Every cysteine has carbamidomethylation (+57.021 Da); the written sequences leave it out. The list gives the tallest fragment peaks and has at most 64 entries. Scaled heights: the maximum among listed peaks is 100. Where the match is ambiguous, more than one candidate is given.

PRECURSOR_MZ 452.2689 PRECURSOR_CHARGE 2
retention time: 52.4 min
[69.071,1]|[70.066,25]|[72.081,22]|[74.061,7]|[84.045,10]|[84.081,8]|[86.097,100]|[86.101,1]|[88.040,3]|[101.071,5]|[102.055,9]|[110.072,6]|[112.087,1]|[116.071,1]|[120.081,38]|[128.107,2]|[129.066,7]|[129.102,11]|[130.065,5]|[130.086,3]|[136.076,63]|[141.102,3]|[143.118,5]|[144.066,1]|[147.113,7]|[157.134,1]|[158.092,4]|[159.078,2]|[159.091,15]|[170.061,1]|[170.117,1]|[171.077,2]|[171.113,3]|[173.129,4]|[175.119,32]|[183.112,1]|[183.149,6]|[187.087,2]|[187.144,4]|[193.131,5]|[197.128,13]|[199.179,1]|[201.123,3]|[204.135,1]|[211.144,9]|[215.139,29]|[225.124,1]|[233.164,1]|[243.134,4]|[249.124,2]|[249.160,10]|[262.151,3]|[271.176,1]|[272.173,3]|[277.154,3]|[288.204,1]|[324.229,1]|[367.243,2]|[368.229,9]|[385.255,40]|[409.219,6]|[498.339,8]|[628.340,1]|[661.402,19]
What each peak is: y1 175.119, y2 288.204, y3 385.255, y4 498.339, y5 661.402, b2 243.134, y1-NH3 158.092, y2-NH3 271.176, y3-H2O 367.243, y3-NH3 368.229, b2-H2O 225.124, a1 102.055, a2 215.139, int(LP-CO) 183.149, int(LP) 211.144, int(IY-CO) 249.160, int(IY) 277.154, int(LPI) 324.229, Imm-P 70.066, Imm-E-H2O 84.045, Imm-L/I 86.097, Imm-R-NH3 112.087, Imm-Y 136.076
Sequences that fit:
* EIYLPIR | 99%
Elemental formula: C43H70N10O11; Precursor mass error: +0.8 ppm; Share of listed intensity explained: 64%; Bond coverage: 5 of 6; Source protein: Inactive hydroxysteroid dehydrogenase-like protein 1 (HSDL1, Q3SXM5)

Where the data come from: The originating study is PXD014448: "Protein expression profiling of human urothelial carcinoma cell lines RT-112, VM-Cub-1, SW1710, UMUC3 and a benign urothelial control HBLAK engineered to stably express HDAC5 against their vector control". Biological source: Homo sapiens. The sample: strain: HBLAK; material: cultured cells; genotype: empty vector control; health: benign urothelial; medium: CnT-Prime epithelial culture medium. Digestion was done with trypsin. Peptides were fragmented with HCD and the spectra were recorded on Q Exactive.